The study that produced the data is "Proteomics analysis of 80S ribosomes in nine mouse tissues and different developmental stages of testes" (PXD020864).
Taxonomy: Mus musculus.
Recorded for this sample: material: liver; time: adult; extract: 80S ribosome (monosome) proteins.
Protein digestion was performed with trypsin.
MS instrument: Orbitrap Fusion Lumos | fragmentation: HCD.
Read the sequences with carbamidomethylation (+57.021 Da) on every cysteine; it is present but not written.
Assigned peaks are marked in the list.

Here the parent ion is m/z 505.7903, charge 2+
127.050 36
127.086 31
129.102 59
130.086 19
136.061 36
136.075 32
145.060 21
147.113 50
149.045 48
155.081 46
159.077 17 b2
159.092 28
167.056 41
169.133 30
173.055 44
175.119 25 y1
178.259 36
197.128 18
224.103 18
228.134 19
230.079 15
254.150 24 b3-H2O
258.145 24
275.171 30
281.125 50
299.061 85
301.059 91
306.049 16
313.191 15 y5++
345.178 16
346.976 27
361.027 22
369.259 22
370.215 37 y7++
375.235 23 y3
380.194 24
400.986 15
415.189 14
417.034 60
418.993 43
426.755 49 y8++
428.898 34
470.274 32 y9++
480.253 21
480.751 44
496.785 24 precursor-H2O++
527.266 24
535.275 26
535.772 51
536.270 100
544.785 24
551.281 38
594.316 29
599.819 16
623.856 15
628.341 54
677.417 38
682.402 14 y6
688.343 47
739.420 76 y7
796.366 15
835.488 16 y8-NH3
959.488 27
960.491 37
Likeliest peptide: ASLGGHIISR, probability 0.99
Mods: none
Theoretical neutral mass: 1009.5669 Da
Matched intensity: 16%
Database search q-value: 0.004
Protein match: Aldehyde oxidase 3 (Aox3, G3X982)
Neutral mass: 1009.566 Da
Termini: one end was not made by the enzyme